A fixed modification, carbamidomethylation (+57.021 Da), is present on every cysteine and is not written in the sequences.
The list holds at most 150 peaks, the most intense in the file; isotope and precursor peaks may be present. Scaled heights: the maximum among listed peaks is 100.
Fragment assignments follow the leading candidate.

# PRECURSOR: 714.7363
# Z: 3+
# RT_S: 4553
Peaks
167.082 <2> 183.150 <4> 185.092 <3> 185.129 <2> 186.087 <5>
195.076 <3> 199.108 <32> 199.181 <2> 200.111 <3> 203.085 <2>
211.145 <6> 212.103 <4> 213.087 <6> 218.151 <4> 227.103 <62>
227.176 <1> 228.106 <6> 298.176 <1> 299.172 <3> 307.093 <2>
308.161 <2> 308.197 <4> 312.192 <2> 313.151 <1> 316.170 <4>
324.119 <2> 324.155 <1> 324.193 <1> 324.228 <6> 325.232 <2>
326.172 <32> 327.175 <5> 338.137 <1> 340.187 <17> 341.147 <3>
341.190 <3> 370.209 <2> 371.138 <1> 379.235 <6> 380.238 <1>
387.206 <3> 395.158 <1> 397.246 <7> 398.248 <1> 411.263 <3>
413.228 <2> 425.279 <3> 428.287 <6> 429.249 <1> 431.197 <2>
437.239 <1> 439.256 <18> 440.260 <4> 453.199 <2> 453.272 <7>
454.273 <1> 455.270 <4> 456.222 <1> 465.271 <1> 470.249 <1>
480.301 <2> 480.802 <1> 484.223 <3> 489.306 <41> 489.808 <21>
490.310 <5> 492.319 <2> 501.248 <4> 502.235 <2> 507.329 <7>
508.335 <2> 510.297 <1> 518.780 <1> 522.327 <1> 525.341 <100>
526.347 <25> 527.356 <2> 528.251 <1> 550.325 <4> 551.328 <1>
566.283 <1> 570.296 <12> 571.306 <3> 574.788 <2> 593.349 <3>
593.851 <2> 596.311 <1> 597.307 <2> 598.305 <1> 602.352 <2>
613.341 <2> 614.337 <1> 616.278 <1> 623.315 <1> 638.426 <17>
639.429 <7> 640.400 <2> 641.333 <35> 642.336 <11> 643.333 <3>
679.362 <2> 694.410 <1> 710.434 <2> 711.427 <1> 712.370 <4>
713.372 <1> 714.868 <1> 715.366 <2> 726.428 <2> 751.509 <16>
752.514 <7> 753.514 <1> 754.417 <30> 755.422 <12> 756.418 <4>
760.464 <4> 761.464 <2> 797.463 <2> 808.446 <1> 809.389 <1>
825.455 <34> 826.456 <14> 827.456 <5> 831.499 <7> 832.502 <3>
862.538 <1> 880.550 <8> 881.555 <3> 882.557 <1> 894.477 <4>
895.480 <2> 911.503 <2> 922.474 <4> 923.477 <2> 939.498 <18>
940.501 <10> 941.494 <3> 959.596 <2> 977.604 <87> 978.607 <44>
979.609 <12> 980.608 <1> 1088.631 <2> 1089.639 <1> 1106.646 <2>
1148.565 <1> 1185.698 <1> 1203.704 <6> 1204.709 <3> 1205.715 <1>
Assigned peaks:
y2+ +AK 218.151
y4+ +PL 428.287
y5+ +P 525.341
y6+ +L 638.426
y7+ +I 751.509
y8+ +E 880.550
y9+ +P 977.604
y9++ 489.306
y10+ +E 1106.646
y11+ +P 1203.704
y11++ 602.352
b2+ +DP 213.087
b3+ +L 326.172
b4+ +I 439.256
b5+ +M 570.296
b6+ +A 641.333
b7+ +L 754.417
b8+ +A 825.455
b9+ +N 939.498
y4-NH3+ 411.263
y8-H2O+ 862.538
y9-H2O+ 959.596
y9-H2O++ 480.301
y10-H2O+ 1088.631
y11-H2O+ 1185.698
y11-H2O++ 593.349
b2-H2O+ 195.076
b3-H2O+ 308.161
b9-NH3+ 922.474
b11-NH3+ 1148.565
a2+ 185.092
a3+ 298.176
a6+ 613.341
a7+ 726.428
a8+ 797.463
a9+ 911.503
internal PL-CO 183.150
internal AL 185.129
internal AN 186.087
internal PE-CO 199.108
internal LI-CO 199.181
internal MA 203.085
internal PL 211.145
internal NP 212.103
internal PE 227.103
internal LI 227.176
internal LAN 299.172
internal LPP 308.197
internal IMA 316.170
internal PEP 324.155
internal PLI 324.228
internal PEI 340.187
internal NPE 341.147
internal ALAN 370.209
internal PPLA 379.235
internal MALA 387.206
internal LIMA 429.249
internal PEPE 453.199
internal PEIL 453.272
internal PLIM 455.270
internal PEILP 550.325
internal PEPEI 566.283
internal PEPEIL 679.362
internal PE-CO iso1 200.111
internal PE iso1 228.106
internal PLI iso1 325.232
b3+ iso1 327.175
internal PEI iso1 341.190
internal PPLA iso1 380.238
b4+ iso1 440.260
internal PEIL iso1 454.273
y9-H2O++ iso1 480.802
y9++ iso1 489.808
y9++ iso2 490.310
y5+ iso1 526.347
y5+ iso2 527.356
internal PEILP iso1 551.328
b5+ iso1 571.306
y11-H2O++ iso1 593.851
a6+ iso1 614.337
y6+ iso1 639.429
b6+ iso1 642.336
b6+ iso2 643.333
y7+ iso1 752.514
y7+ iso2 753.514
b7+ iso1 755.422
b7+ iso2 756.418
b8+ iso1 826.456
b8+ iso2 827.456
y8+ iso1 881.555
y8+ iso2 882.557
b9-NH3+ iso1 923.477
b9+ iso1 940.501
b9+ iso2 941.494
y9+ iso1 978.607
y9+ iso2 979.609
y9+ iso3 980.608
y10-H2O+ iso1 1089.639
y11+ iso1 1204.709
y11+ iso2 1205.715
Proposed peptides:
  DPLIMALANPEPEILPPLAK	0.99
Mods: none; Formula: C99H164N22O28S; Calculated mass: 2141.1806 Da; Share of listed intensity explained: 90%; Backbone bonds with an ion: 16 of 19; From protein: NADP-dependent malic enzyme (GPY51_00960, A0A6L9JEY3); Species: Photorhabdus laumondii; Measured neutral mass: 2141.187 Da; Order not fixed by the main ion series: D1-P2, P17-L18, A19-K20

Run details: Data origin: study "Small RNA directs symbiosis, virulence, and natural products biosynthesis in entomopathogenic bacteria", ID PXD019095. The sample was sourced from Photorhabdus laumondii. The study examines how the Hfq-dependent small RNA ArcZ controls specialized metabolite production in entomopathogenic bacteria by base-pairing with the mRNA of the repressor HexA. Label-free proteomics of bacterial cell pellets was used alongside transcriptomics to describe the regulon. Cell pellets lysed in deoxycholate buffer, reduced with TCEP, alkylated with chloroacetamide, trypsin digested, desalted on C18 spin columns; nanoLC C18 30 min gradient on Q Exactive Plus, label-free quantification. Proteins were digested with trypsin.